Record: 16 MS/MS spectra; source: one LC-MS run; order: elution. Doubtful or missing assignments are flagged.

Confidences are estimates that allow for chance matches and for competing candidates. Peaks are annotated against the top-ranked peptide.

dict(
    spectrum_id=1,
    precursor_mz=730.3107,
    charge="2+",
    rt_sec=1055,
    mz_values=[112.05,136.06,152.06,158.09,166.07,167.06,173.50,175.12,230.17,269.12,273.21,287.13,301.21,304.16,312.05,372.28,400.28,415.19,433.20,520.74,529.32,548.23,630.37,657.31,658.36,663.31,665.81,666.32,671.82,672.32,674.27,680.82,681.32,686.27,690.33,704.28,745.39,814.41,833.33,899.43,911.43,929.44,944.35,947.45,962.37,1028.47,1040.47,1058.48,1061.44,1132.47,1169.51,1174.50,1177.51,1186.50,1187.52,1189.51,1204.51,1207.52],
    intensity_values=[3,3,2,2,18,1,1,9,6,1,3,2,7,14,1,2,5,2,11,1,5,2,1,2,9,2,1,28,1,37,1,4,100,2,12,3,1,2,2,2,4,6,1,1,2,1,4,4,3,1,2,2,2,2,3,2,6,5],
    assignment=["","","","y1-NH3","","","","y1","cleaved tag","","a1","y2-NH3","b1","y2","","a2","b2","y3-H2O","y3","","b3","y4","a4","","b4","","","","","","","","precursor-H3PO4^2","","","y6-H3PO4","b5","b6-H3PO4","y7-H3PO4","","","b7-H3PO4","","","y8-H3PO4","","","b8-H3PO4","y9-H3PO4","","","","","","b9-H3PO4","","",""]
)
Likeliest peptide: [+229.1629]-AVEESS[+79.9663]DEER (very likely) / [+229.1629]-AVEES[+79.9663]SDEER (long shot)
The fragments leave the site open.
Monoisotopic mass: 1458.6078 Da

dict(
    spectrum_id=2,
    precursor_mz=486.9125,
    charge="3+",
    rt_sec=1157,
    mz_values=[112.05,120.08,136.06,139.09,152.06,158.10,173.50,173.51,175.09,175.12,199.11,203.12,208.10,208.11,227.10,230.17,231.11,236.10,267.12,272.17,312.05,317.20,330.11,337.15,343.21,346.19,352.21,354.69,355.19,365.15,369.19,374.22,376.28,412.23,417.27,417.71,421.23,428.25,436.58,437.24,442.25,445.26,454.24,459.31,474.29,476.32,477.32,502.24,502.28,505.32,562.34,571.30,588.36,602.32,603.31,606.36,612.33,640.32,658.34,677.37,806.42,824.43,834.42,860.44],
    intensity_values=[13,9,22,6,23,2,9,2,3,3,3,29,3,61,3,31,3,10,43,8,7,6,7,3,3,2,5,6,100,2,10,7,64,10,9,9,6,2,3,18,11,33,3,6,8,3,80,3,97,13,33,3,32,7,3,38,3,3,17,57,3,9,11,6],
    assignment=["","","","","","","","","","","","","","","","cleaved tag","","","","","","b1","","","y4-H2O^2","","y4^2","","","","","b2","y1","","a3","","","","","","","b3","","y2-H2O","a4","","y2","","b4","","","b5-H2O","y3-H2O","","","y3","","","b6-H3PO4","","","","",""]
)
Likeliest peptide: [+229.1629]-SGAGSS[+79.9663]PETK[+229.1629] (likely) / [+229.1629]-SGAGS[+79.9663]SPETK[+229.1629] (long shot)
The fragments leave the site open.

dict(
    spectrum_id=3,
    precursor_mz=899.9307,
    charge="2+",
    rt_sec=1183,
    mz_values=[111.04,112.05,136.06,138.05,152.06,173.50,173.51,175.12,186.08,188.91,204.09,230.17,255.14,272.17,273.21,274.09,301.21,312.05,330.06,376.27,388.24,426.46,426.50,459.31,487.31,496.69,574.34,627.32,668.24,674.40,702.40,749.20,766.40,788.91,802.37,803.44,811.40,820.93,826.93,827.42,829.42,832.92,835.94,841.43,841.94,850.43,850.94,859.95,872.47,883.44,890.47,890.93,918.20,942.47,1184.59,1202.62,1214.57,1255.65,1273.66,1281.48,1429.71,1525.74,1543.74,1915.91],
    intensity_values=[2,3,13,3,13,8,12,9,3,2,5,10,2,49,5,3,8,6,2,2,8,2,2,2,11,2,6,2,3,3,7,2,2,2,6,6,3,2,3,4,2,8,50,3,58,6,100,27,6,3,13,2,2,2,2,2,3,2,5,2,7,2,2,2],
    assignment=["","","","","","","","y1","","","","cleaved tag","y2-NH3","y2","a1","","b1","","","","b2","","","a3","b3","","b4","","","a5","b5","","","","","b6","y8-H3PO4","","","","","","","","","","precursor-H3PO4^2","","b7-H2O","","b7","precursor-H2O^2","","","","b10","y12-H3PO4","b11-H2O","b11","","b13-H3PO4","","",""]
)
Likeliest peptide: [+229.1629]-ASVSQTSPQSASS[+79.9663]PR (very likely)
Monoisotopic mass: 1797.8461 Da

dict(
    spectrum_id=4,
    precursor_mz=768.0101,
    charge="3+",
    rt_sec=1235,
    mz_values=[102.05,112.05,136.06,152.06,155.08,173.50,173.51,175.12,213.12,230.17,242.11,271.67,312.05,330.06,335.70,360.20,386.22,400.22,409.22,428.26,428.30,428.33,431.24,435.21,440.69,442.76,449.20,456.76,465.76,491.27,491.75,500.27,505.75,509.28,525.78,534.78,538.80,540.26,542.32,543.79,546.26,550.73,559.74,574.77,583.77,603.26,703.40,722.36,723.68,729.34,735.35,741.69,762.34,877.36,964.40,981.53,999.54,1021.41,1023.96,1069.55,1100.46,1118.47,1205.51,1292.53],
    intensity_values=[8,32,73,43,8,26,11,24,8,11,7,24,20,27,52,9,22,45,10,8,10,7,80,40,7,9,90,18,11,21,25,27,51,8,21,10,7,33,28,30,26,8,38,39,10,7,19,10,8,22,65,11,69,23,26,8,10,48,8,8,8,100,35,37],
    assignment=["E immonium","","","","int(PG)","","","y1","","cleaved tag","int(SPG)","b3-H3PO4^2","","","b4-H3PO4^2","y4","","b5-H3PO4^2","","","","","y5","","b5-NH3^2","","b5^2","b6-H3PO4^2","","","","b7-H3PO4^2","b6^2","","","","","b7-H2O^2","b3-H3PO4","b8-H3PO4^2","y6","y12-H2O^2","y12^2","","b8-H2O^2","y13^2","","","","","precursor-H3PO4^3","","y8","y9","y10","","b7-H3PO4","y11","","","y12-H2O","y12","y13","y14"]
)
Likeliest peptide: [+229.1629]-RSS[+79.9663]QELSSPGSDSEDAGGAR (likely) / [+229.1629]-RS[+79.9663]SQELSSPGSDSEDAGGAR (long shot)
The fragments leave the site open.

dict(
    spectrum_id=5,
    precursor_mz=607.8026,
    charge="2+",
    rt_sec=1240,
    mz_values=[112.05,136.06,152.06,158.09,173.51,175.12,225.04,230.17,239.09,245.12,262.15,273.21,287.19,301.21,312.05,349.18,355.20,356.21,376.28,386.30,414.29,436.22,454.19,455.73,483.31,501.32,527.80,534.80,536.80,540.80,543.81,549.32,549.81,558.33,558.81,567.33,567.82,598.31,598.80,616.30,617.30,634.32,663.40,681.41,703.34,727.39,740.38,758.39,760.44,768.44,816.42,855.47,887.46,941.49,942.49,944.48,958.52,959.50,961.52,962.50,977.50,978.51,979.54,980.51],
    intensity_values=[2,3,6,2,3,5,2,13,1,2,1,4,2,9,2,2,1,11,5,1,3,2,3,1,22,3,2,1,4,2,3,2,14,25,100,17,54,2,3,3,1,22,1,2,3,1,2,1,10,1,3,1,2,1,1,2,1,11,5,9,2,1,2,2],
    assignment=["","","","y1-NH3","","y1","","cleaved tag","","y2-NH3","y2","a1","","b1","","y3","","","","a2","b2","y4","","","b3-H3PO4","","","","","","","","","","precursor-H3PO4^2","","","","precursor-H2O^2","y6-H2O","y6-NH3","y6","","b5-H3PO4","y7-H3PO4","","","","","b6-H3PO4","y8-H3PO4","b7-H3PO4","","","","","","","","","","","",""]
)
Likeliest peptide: [+229.1629]-AIS[+79.9663]PTSSSR (near certain)
Monoisotopic mass: 1213.5907 Da

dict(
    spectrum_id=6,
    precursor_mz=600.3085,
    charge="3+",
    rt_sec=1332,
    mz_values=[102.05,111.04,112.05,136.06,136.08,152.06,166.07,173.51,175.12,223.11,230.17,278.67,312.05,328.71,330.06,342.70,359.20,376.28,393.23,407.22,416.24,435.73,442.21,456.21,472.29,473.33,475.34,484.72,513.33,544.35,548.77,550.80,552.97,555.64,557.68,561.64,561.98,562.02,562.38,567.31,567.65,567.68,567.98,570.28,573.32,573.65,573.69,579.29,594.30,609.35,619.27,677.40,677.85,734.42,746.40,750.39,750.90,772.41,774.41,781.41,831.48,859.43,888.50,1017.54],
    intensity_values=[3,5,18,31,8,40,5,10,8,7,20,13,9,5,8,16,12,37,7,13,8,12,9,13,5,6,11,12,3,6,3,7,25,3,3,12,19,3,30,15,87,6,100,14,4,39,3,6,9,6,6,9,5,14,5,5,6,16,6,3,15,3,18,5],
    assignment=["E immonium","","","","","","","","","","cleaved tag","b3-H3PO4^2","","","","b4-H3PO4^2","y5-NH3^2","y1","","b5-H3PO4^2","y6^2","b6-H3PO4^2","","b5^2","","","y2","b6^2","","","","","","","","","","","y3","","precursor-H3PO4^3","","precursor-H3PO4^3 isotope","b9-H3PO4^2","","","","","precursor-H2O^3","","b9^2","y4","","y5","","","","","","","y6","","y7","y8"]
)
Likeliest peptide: [+229.1629]-RTS[+79.9663]QEGPGDSVK[+229.1629] (likely) / [+229.1629]-RT[+79.9663]SQEGPGDSVK[+229.1629] (long shot)
The fragments leave the site open.

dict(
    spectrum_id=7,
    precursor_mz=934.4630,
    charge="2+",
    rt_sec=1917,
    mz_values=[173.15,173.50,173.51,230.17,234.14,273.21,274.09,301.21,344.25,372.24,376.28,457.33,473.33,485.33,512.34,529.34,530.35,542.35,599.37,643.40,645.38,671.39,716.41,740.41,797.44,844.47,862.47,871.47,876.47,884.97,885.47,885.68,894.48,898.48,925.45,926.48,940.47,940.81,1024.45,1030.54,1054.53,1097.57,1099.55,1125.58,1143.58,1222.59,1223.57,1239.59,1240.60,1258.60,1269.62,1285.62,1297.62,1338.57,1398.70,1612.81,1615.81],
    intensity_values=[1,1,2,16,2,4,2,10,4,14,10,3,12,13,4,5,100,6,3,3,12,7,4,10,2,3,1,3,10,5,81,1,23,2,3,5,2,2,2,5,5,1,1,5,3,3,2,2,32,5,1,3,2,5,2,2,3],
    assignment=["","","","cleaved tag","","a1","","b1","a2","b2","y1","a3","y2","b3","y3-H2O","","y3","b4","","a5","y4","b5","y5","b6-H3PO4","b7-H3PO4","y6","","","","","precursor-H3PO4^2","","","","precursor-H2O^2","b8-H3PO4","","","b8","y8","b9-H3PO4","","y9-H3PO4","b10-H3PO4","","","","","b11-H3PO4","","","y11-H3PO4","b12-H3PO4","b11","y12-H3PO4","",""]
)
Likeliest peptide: [+229.1629]-AALGES[+79.9663]GEQADGPK[+229.1629] (near certain)
Monoisotopic mass: 1866.9130 Da

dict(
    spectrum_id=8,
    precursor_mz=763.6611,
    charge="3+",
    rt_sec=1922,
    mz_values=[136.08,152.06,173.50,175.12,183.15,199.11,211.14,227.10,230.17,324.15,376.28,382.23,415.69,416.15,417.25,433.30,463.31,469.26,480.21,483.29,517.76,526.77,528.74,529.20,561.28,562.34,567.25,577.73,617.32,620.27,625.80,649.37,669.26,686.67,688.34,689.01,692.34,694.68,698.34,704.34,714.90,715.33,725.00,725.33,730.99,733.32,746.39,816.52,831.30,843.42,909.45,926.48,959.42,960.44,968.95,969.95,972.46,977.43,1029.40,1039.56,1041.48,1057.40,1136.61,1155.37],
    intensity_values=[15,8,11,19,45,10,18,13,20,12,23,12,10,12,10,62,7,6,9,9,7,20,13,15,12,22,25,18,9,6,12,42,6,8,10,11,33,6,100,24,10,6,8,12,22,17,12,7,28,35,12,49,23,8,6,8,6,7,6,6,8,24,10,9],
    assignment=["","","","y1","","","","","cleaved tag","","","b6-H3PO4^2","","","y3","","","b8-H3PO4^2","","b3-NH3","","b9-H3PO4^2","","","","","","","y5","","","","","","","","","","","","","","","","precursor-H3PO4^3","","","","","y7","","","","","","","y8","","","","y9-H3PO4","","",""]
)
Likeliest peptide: [+229.1629]-GRGPPS[+79.9663]SSDS[+79.9663]EPEAELER (likely) / [+229.1629]-GRGPPSSS[+79.9663]DS[+79.9663]EPEAELER (long shot) / [+229.1629]-GRGPPSS[+79.9663]SDS[+79.9663]EPEAELER (long shot)
The fragments leave the site open.

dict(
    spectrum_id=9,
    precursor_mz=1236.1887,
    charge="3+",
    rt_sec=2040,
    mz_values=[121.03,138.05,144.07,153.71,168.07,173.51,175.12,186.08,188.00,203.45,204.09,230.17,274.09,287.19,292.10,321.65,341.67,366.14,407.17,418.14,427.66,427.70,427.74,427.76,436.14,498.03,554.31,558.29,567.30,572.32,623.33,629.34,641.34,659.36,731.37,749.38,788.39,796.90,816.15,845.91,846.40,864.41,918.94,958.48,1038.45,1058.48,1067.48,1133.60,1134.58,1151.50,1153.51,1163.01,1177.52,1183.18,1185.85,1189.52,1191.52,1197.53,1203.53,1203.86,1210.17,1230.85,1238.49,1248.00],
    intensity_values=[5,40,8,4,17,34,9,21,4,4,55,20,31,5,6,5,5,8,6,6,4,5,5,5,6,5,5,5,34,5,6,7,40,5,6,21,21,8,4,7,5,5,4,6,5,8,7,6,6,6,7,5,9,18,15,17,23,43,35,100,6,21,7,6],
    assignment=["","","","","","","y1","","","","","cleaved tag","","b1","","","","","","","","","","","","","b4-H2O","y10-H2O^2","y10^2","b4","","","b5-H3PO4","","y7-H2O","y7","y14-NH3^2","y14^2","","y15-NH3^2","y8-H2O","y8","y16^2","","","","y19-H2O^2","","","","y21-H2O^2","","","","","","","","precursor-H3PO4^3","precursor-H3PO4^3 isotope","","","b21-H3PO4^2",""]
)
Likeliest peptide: [+229.1629]-GPTSS[+79.9663]PC[+57.0215]EEEGDEGEEDRTSDLRDEASSVTR (very likely)
Monoisotopic mass: 3705.5424 Da

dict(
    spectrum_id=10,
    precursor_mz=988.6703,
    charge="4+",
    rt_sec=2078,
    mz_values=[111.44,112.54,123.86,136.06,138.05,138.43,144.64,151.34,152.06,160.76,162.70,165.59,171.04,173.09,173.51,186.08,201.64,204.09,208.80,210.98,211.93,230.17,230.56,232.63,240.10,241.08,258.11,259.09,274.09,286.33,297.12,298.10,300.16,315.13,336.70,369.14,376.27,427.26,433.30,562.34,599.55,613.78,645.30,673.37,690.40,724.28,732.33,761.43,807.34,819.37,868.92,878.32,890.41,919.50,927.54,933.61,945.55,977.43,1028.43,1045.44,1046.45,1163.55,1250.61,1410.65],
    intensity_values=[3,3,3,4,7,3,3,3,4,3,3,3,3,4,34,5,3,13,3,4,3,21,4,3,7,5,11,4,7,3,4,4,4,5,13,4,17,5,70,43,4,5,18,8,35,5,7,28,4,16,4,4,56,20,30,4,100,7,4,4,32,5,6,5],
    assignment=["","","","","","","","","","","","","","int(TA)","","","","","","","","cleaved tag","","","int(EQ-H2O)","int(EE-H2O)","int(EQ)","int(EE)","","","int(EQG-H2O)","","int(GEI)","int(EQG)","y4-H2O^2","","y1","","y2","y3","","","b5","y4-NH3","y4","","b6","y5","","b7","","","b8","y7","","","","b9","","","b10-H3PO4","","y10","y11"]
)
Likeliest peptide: [+229.1629]-EGGGDSSASS[+79.9663]PTEEEQEQGEIGAC[+57.0215]SDEGTAQEGK[+229.1629] (very likely)
Monoisotopic mass: 3950.6526 Da

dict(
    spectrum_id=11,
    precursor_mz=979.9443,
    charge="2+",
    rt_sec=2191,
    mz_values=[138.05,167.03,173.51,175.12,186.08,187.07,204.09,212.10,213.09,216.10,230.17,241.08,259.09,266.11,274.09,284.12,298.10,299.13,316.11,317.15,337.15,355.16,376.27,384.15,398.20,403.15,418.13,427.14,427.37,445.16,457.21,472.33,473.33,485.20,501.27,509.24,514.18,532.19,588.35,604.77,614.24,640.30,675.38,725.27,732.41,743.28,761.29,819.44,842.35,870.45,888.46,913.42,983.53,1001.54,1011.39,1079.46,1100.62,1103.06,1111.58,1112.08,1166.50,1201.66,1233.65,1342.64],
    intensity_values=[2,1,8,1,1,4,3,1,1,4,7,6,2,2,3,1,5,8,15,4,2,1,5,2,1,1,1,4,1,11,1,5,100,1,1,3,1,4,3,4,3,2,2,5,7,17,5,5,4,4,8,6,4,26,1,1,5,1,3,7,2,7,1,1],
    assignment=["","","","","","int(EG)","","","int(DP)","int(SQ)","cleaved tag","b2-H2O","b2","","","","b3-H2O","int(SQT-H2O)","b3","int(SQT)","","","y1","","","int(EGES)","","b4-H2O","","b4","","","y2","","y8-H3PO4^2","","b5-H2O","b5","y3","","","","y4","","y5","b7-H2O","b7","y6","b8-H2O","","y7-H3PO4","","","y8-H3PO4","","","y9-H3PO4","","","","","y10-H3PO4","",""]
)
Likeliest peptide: [+42.0106]-SEGESQTVLS[+79.9663]SGSDPK[+229.1629] (near certain)
Monoisotopic mass: 1957.8721 Da

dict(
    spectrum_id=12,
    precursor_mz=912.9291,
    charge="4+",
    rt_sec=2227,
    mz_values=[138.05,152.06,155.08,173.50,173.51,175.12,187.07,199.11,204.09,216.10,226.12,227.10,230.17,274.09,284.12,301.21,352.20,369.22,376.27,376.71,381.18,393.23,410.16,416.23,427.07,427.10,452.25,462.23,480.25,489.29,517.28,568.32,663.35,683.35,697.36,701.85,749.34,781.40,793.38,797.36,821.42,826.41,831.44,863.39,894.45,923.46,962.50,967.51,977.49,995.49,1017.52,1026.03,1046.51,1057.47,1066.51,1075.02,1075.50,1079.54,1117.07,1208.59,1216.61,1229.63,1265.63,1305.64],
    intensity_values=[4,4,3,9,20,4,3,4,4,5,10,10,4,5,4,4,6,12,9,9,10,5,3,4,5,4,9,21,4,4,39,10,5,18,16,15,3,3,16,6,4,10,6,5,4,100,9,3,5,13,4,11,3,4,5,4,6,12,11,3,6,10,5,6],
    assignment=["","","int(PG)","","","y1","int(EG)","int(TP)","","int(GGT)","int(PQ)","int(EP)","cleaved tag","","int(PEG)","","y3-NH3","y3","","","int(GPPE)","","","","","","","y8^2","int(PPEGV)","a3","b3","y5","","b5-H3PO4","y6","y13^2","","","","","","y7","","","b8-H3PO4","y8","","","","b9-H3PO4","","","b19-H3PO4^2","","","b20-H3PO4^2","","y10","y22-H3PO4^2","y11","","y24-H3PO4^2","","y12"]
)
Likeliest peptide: [+229.1629]-GTEPS[+79.9663]PGGTPQPSRPVS[+79.9663]PAGPPEGVPEEAQPPR (likely) / [+229.1629]-GTEPS[+79.9663]PGGTPQPS[+79.9663]RPVSPAGPPEGVPEEAQPPR (long shot)
The fragments leave the site open.

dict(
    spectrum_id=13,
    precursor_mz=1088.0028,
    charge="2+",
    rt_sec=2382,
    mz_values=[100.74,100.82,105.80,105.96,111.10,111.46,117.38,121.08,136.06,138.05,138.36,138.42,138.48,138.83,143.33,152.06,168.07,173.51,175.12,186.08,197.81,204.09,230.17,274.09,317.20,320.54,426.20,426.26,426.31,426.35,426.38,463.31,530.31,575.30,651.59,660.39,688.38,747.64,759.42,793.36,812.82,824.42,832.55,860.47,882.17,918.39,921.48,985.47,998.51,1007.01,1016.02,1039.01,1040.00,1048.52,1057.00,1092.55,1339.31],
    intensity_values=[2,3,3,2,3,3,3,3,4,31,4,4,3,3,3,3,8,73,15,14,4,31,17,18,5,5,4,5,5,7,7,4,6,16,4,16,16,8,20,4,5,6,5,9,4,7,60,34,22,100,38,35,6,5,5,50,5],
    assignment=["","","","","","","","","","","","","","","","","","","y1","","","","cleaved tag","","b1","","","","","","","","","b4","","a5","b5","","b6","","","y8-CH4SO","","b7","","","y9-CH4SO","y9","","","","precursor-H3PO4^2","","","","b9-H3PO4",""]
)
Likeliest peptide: [+229.1629]-SNSGLATYS[+79.9663]PPM[+15.9949]GPVSER (very likely)
Monoisotopic mass: 2173.9918 Da

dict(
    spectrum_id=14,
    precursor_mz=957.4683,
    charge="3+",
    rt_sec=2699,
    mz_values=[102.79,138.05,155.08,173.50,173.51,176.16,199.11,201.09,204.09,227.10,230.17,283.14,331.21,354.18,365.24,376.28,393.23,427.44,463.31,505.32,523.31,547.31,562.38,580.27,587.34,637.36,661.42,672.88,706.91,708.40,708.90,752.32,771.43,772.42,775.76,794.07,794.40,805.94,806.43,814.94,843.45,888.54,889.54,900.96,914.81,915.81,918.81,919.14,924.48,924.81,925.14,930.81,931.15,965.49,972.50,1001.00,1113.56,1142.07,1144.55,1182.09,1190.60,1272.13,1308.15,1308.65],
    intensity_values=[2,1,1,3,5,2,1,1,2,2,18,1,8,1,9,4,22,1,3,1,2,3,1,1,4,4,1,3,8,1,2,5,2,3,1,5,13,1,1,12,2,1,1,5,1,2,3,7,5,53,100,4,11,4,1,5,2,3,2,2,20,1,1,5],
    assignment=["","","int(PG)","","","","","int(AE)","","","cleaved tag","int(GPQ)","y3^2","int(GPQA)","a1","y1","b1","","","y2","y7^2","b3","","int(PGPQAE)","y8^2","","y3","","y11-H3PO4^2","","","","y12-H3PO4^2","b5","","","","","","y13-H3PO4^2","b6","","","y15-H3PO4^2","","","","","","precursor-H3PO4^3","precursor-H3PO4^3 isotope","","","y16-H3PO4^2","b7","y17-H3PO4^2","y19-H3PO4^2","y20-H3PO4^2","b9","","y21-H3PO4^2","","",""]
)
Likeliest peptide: [+229.1629]-YPGPQAEGDSEGLS[+79.9663]QGLVDREK[+229.1629] (very likely)
Monoisotopic mass: 2869.3901 Da

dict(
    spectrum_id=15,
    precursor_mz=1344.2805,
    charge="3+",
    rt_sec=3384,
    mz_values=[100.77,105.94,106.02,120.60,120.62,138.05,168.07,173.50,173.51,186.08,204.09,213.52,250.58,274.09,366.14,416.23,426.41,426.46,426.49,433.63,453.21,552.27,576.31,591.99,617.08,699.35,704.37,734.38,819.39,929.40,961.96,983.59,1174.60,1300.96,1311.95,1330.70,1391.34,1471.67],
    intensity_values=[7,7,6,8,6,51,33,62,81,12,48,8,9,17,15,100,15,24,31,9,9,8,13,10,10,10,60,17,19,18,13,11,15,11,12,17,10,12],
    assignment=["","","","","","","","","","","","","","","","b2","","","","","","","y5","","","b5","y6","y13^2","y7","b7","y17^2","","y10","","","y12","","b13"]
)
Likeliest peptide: [+229.1629]-ADPGEDDLGGTVDIVES[+79.9663]EPENDHGVELLDQNSSIR (very likely)
Monoisotopic mass: 4029.8167 Da

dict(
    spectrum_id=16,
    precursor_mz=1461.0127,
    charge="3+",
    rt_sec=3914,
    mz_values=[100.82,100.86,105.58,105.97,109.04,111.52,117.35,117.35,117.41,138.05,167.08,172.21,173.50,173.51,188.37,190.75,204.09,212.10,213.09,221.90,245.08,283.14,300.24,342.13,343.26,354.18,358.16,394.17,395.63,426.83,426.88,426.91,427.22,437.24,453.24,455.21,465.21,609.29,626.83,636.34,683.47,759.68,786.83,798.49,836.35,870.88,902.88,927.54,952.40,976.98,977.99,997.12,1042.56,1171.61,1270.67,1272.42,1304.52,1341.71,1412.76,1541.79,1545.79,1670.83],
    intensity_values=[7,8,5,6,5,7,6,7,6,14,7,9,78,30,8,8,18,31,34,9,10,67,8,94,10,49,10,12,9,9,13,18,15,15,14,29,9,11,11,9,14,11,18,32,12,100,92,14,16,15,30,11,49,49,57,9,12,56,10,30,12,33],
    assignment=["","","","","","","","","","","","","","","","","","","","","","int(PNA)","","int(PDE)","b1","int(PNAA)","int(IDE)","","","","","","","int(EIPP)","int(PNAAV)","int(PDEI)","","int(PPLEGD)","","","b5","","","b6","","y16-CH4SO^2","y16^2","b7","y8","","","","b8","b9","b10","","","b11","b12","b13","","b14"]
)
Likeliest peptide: [+229.1629]-LGLGIDEDEVAAEEPNAAVPDEIPPLEGDEDASRM[+15.9949]EEVD (very likely)
Monoisotopic mass: 4380.0165 Da

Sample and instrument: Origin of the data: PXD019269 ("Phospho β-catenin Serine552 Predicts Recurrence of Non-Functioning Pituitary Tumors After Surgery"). The sample is from Homo sapiens. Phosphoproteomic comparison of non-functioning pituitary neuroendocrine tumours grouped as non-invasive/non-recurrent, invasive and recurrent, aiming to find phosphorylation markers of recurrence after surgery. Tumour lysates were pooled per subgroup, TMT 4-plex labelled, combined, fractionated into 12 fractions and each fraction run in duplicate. Experimental condition: material: pituitary tumour tissue; clinical group: non-functioning pituitary tumour; extract: TiO2 phosphopeptide enrichment; tmt channels: non-invasive/non-recurrent (126), invasive (127, 129), recurrent (130); fraction: bRPLC fraction 9. Digested with trypsin. Spectra were recorded on LTQ Orbitrap using HCD fragmentation.